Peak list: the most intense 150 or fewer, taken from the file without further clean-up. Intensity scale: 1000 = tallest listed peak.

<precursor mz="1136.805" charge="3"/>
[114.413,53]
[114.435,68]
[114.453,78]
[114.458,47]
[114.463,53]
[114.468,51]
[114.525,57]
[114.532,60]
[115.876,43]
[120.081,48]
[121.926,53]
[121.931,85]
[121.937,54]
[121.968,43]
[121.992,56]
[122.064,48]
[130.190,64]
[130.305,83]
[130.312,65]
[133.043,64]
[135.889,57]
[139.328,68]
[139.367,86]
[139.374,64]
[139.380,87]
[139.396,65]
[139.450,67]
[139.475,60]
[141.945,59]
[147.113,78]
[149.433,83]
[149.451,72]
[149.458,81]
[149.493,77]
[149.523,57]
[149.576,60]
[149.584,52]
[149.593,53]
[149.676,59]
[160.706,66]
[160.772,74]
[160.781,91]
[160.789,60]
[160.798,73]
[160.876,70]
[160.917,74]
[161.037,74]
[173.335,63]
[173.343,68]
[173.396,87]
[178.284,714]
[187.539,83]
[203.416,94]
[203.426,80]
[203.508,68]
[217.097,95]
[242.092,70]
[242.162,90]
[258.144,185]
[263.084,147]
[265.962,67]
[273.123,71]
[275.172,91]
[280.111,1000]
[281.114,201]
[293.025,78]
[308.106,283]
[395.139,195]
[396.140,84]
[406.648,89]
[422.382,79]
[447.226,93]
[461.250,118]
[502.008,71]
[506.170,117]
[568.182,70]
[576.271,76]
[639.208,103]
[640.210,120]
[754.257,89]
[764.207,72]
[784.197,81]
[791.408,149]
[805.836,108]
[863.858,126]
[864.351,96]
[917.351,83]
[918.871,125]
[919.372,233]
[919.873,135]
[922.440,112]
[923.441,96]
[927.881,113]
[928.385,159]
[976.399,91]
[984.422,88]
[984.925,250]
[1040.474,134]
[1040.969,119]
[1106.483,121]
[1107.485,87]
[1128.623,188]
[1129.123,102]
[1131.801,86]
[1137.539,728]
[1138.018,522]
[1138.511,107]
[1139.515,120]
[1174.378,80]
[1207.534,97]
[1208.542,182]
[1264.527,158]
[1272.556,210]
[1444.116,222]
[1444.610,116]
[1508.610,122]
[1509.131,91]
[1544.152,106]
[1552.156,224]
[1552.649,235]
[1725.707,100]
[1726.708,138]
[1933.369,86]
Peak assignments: imm F at 120.081 | a1+ at 133.043 | y1+ at 147.113 | y2-NH3+ at 258.144 | y2+ at 275.172 | a2+ at 280.111 | a2+ M+1 at 281.114 | b2+ at 308.106 | b3+ at 395.139 | b3+ M+1 at 396.140 | int(TTML) at 447.226 | y3+ at 461.250 | b4-H2O+ at 506.170 | y4+ at 576.271 | b5+ at 639.208 | y6+ at 791.408 | y13++ at 805.836 | y15-NH3++ at 918.871 | y15-NH3++ M+1 at 919.372 | y15-NH3++ M+2 at 919.873 | y7+ at 922.440 | y7+ M+1 at 923.441 | y17++ at 1040.474 | y17++ M+1 at 1040.969 | y14+ at 1725.707 | y14+ M+1 at 1726.708
Assignment: C(+57.02)FSEDNNETTMLIQDDENNSEMSKDWQK - 0.90
Modified residues: carbamidomethylation on C1
Molecular formula: C138H210N38O57S3
Calculated mass: 3407.3864 Da
Cleavages seen: 12 of 27
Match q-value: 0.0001
Organism: Homo sapiens
Measured neutral mass: 3407.393 Da

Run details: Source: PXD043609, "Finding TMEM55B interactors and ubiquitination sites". The sample under study is from Homo sapiens. Adenovirus-expressed TMEM55B-WT-GFP or P66A-GFP in U2OS cells, ±300 µM NaAsO2 for 2 h; GFP-Trap immunoprecipitation, SDS-PAGE gel bands, TCEP/chloroacetamide, chymotrypsin digestion; nanoLC (Ultimate 3000) on Orbitrap Fusion Lumos; Mascot/Proteome Discoverer label-free AUC. Experimental condition: strain: U2OS; material: cells; genotype: overexpression of TMEM55B-GFP; extract: GFP immunoprecipitation, gel bands. Instrument: Orbitrap Fusion Lumos, HCD.